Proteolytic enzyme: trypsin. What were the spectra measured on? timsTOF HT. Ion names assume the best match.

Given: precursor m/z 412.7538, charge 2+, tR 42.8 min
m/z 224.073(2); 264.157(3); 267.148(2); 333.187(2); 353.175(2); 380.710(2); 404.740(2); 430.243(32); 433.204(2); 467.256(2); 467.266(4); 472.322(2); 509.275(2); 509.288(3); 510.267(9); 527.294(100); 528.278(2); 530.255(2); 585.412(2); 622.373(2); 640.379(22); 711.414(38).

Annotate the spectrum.
527.294 is y5, 711.414 is y7, 430.243 is y4, 640.379 is y6, 510.267 is y5-NH3, 509.288 is y5-H2O, 333.187 is y3, 622.373 is y6-H2O

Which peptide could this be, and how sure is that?
IALPPSAR (confidence 99%)

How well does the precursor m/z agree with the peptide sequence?
A theoretical m/z of 412.7531 puts the error at +1.8 ppm.

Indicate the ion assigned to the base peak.
That peak, m/z 527.294, is y5: the last 5 residues (PPSAR), charge 1+.